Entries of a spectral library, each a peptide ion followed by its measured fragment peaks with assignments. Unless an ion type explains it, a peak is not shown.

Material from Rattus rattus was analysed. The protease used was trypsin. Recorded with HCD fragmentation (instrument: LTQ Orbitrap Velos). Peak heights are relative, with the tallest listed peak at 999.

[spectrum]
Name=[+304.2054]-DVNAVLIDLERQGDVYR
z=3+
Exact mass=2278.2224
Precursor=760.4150
# m/z (Th) | norm. int. | annotation
420.236 | 999 | b1
175.119 | 815 | y1
437.251 | 794 | y3
704.385 | 569 | b4
633.348 | 539 | b3
568.297 | 381 | y9 2+
136.076 | 289 | Y immonium
803.453 | 255 | b5
285.156 | 250 | internal-VNA
158.092 | 234 | y1-NH3
400.183 | 206 | internal-QGDV
519.305 | 205 | b2
321.156 | 196 | y2-NH3
447.233 | 192 | y7 2+
737.359 | 161 | y6
187.108 | 130 | internal-DV-CO
214.119 | 129 | internal-VN
186.087 | 124 | internal-NA
338.182 | 124 | y2
609.297 | 119 | y5
676.391 | 117 | a4
112.087 | 95 | R-NH3 immonium
876.433 | 93 | y7-NH3
916.539 | 86 | b6
215.103 | 85 | internal-DV
342.203 | 83 | internal-LID
1233.585 | 76 | y10-NH3
457.215 | 76 | internal-RQGD
1118.561 | 73 | y9-NH3
1005.476 | 73 | y8-NH3
930.505 | 73 | y16 2+
720.333 | 68 | y6-NH3
775.456 | 63 | a5
419.234 | 62 | y3-H2O
921.997 | 57 | b14 2+
201.124 | 55 | internal-ID-CO
491.310 | 54 | a2
229.118 | 53 | internal-ID
157.108 | 50 | y1-H2O
P(correct): 0.99

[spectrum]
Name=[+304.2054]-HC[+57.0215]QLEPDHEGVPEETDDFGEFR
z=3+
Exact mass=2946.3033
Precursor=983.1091
# m/z (Th) | norm. int. | annotation
972.484 | 999 | b5
754.348 | 938 | b10 2+
110.071 | 667 | H immonium
655.320 | 606 | y5
725.836 | 485 | b9 2+
442.268 | 452 | b1
661.315 | 382 | b8 2+
1184.565 | 346 | b7
322.187 | 329 | y2
1341.556 | 294 | y11
770.347 | 281 | y6
843.441 | 280 | b4
536.210 | 263 | internal-PDHEG
486.745 | 258 | b5 2+
730.356 | 211 | b3
365.682 | 206 | b3 2+
414.272 | 191 | a1
350.146 | 180 | internal-PDH
175.119 | 165 | y1
267.109 | 160 | internal-HE
986.422 | 152 | y8
479.189 | 151 | internal-EPDH
306.120 | 146 | internal-HEG-H2O
635.277 | 131 | internal-PDHEGV
745.342 | 131 | b10-H2O 2+
803.884 | 130 | b11 2+
1115.463 | 118 | y9
227.103 | 117 | internal-EP
602.301 | 116 | b2
422.225 | 113 | b4 2+
944.490 | 104 | a5
702.365 | 103 | a3
592.785 | 101 | b7 2+
324.132 | 91 | internal-HEG
815.444 | 84 | a4
423.198 | 83 | internal-HEGV
199.108 | 81 | internal-EP-CO
356.146 | 76 | internal-PEE
885.369 | 74 | y7
249.099 | 67 | internal-HE-H2O
P(correct): 0.99

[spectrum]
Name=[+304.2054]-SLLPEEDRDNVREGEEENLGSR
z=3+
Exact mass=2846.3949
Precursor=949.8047
# m/z (Th) | norm. int. | annotation
944.134 | 999 | parent-NH3 3+
943.800 | 441 | parent-H2O 3+
618.409 | 273 | b3
744.856 | 260 | y13 2+
505.326 | 205 | b2
880.421 | 151 | y15 2+
392.241 | 149 | b1
871.911 | 148 | y15-NH3 2+
546.300 | 112 | y5
175.119 | 109 | y1
990.449 | 100 | y9
802.371 | 94 | y14 2+
871.413 | 92 | y15-H2O 2+
675.342 | 84 | y6
1106.996 | 80 | y19-NH3 2+
487.315 | 77 | b2-H2O
804.385 | 76 | y7
590.415 | 70 | a3
1088.580 | 65 | b7
477.330 | 55 | a2
1119.493 | 52 | y10
1115.506 | 47 | y19 2+
680.356 | 42 | b9 2+
736.344 | 37 | y13-NH3 2+
1106.493 | 35 | y19-H2O 2+
1163.529 | 35 | y20-NH3 2+
973.556 | 33 | b6
529.272 | 33 | y5-NH3
432.256 | 32 | y4
793.863 | 32 | y14-NH3 2+
319.173 | 31 | y3
1022.516 | 30 | b15 2+
P(correct): 0.99